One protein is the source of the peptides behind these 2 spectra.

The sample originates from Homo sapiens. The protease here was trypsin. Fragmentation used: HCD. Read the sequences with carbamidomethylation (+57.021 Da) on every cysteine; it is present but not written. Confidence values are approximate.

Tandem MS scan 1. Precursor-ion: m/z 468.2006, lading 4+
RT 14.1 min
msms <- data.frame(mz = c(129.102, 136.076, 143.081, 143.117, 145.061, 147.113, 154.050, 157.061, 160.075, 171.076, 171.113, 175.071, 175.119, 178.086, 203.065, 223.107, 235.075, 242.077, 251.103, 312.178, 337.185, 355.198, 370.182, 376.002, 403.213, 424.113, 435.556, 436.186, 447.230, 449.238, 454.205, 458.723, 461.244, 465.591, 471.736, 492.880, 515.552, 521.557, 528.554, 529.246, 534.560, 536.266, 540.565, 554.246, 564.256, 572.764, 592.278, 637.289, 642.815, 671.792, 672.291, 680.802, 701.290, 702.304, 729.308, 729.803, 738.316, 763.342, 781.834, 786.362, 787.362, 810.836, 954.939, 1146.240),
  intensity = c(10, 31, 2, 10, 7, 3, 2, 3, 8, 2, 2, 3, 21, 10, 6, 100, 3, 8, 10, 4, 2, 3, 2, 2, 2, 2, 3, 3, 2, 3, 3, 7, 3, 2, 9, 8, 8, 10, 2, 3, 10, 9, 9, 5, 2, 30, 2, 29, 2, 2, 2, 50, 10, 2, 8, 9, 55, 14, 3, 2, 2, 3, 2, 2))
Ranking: {"SYGSDSESDRSYSHHR": 0.99}
Peaks accounted for:
- imm Y, 136.08
- int(GS), 145.06
- int(SD-28), 175.07
- y1, 175.12
- int(SD), 203.07
- a2, 223.11
- b2, 251.10
- y2, 312.18
- y3, 449.24
- y11^3, 454.21
- y7^2, 471.74
- y13^3, 521.56
- y8^2, 529.25
- y4, 536.27
- y14^3, 540.57
- y9-17^2, 564.26
- y9^2, 572.76
- y10^2, 637.29
- y11-18^2, 671.79
- y11-17^2, 672.29
- y11^2, 680.80
- y12-18^2, 729.31
- y12-17^2, 729.80
- y12^2, 738.32
- y13^2, 781.83
- y6, 786.36

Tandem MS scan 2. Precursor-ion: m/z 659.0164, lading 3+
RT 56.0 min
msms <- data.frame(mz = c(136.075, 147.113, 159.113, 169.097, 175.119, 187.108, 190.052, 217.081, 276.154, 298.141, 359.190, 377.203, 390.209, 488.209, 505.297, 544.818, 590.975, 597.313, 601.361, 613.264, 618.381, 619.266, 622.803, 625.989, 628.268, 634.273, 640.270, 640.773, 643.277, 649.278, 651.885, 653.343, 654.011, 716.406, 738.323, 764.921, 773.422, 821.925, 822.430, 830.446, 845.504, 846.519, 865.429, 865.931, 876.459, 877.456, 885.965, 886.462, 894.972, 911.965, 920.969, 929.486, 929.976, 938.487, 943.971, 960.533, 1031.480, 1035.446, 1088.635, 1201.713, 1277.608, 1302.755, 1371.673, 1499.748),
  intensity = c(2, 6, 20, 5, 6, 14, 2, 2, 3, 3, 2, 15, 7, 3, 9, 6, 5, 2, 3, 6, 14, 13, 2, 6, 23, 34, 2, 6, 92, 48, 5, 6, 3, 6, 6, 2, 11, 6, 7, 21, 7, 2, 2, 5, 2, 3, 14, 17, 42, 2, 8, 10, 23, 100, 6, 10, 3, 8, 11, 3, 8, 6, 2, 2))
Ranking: {"VSENNETIKDNILKTEK": 0.99}
Peaks accounted for:
- y1, 147.11
- a2, 159.11
- b2-18, 169.10
- b2, 187.11
- int(SE), 217.08
- y2, 276.15
- b3-18, 298.14
- y3-18, 359.19
- y3, 377.20
- y4, 505.30
- y9^2, 544.82
- y10^2, 601.36
- y5, 618.38
- y16^3, 625.99
- y11^2, 651.89
- parent-17^3, 653.34
- y12^2, 716.41
- y13-17^2, 764.92
- y13^2, 773.42
- y14-17^2, 821.93
- y14-17^2 13C, 822.43
- y14^2, 830.45
- y7, 845.50
- y15-18^2, 885.97
- y15-17^2, 886.46
- y15^2, 894.97
- y16-18^2, 929.49
- y16-17^2, 929.98
- y16^2, 938.49
- y8, 960.53
- y9, 1088.64
- y10, 1201.71
- y11, 1302.76

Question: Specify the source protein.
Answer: NK-tumor recognition protein (NKTR, P30414).

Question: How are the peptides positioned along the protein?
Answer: VSENNETIKDNILKTEK (1044-1060), SYGSDSESDRSYSHHR (1438-1453).

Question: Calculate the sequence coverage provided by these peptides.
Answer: Coverage: 33 of 1462 residues, 2%.